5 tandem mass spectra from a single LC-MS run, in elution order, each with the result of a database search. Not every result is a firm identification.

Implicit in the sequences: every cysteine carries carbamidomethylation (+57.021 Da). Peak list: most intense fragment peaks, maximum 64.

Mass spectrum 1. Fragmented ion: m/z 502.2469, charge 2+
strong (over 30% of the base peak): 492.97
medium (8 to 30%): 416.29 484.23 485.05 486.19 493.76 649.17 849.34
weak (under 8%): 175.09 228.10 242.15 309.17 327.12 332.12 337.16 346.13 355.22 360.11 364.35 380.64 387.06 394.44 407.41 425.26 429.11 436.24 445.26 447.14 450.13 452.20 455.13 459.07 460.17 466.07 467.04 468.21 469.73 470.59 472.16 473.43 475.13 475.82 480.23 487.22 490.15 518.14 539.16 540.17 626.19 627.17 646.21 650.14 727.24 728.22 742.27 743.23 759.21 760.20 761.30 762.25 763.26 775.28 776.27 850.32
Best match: GPSIM[Dioxidation]PGGQK
How sure: 0.90
Could also be: none in contention
PTMs: dioxidation on M5 | Monoisotopic mass: 1002.4804 Da | Bonds covered: 4 of 9
Marked peaks: precursor-H2O(2+) = 492.97, y5 = 486.19, y6 = 649.17, y8 = 849.34, y8-H2O(2+) = 416.29, y7 = 762.25, y5+i = 487.22, y6+i = 650.14, b4-H2O = 337.16, b5 = 518.14, y8+i = 850.32, a5 = 490.15, y7+i = 763.26

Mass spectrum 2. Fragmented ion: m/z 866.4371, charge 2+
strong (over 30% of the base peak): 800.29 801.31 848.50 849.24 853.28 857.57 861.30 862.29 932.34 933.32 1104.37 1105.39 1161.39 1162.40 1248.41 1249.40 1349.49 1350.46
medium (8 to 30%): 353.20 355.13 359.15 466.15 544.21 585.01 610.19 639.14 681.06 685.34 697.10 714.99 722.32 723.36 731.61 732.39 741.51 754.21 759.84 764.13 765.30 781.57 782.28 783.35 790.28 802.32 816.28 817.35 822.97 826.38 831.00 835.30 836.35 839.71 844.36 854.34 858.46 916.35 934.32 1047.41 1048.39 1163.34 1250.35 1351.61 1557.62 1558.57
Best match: IGVLTSGGDAPGM[Dioxidation]NAAIR
How sure: 0.85
Could also be: none in contention
PTMs: dioxidation on M13 | Monoisotopic mass: 1730.8621 Da | Bonds covered: 12 of 17
Marked peaks: y8 = 861.30, y9 = 932.34, precursor-H2O(2+) = 857.57, y9+i = 933.32, y13 = 1248.41, y12 = 1161.39, y13+i = 1249.40, y12+i = 1162.40, b9 = 800.29, y14 = 1349.49, y11 = 1104.37, y8+i = 862.29, y14+i = 1350.46, b10-H2O = 853.28, y10 = 1047.41, b9-H2O = 782.28, y7 = 764.13, y8-NH3 = 844.36, y5 = 544.21, b17 = 1557.62, b5-H2O = 466.15, y3 = 359.15, y16(2+) = 781.57, b7-H2O = 610.19, a4 = 355.13, y7+i = 765.30, b8 = 685.34

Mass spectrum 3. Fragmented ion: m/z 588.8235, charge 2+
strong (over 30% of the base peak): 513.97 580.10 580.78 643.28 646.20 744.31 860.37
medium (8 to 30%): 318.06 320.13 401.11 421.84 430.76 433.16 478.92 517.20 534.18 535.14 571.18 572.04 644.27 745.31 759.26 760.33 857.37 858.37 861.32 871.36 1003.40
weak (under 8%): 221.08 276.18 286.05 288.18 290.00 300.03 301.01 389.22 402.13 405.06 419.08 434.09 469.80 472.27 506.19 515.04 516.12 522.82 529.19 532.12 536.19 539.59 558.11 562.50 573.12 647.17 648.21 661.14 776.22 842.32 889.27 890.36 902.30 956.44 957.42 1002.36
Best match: GM[Dioxidation]VLTGGGALLR
How sure: 0.85
Could also be: none in contention
PTMs: dioxidation on M2 | Monoisotopic mass: 1175.6332 Da | Bonds covered: 9 of 11
Marked peaks: precursor-H2O(2+) = 580.10, precursor-NH3(2+) = 580.78, y7 = 643.28, y8 = 744.31, y7+i = 644.27, b5 = 534.18, y9 = 857.37, b3 = 320.13, y3 = 401.11, b4 = 433.16, b10-H2O = 871.36, y9+i = 858.37, b5+i = 535.14, y10(2+) = 478.92, b5-H2O = 516.12, b10 = 889.27, b2 = 221.08, a4 = 405.06, y2 = 288.18, y5 = 529.19, b11 = 1002.36, b10+i = 890.36, y4 = 472.27, b7 = 648.21, y3+i = 402.13, a5 = 506.19, b9 = 776.22, y10 = 956.44, b4+i = 434.09

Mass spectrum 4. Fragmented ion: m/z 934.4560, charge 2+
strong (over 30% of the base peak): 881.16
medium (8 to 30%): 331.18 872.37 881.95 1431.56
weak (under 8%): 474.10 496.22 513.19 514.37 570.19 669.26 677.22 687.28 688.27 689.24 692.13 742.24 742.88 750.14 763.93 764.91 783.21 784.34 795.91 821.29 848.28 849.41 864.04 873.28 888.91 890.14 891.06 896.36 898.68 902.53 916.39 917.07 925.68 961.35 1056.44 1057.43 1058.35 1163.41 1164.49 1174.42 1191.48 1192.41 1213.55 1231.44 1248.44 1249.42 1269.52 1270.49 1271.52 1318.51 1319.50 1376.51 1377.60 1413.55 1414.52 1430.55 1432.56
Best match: YNTLGGVCLNVGCIP[Oxidation]SK
How sure: 0.30
Could also be: none in contention
Marked peaks: y8-H2O = 872.37, b7-NH3 = 688.27, y15(2+) = 795.91, precursor-H2O(2+) = 925.68, b11 = 1191.48, y10 = 1163.41, b11+i = 1192.41, y10+i = 1164.49, y8-H2O+i = 873.28, b7-NH3+i = 689.24

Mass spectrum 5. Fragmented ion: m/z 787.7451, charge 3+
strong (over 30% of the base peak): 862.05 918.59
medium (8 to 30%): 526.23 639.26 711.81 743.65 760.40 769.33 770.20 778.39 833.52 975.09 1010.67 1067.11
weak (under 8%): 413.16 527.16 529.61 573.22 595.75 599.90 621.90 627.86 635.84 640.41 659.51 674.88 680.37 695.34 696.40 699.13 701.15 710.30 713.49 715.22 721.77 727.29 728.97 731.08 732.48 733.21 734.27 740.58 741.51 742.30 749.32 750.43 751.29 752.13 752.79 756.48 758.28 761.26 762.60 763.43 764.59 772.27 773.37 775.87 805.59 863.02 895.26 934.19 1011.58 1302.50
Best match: DIIAILGM[Dioxidation]DELSEEDKLVVAR
How sure: 0.35
Could also be: none in contention
Marked peaks: y15(2+) = 862.05, y16(2+) = 918.59, y18(2+) = 1010.67, y19(3+) = 711.81, y17(2+) = 975.09, y19(2+) = 1067.11, b6 = 639.26, b5 = 526.23, y14(2+) = 833.52, b4 = 413.16, y10(2+) = 573.22, b5+i = 527.16, b6+i = 640.41

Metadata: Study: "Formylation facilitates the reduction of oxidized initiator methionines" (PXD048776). The sample under study is from Escherichia coli. The study asks how formylation or acetylation of initiator methionines affects their oxidation and their enzymatic reduction by methionine sulfoxide reductases. These two runs appear to be in vitro assays of a formylated MobB N-terminal substrate reduced by MsrA or by MsrB. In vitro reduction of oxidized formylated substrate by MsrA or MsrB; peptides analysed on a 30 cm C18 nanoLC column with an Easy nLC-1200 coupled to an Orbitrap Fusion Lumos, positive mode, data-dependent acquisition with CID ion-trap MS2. Conditions of this sample: method: C18 nanoLC, Orbitrap Fusion Lumos, positive mode, DDA CID. Cleaved with trypsin. Fragmented using CID. Expect fragment mass errors of up to 0.5 m/z.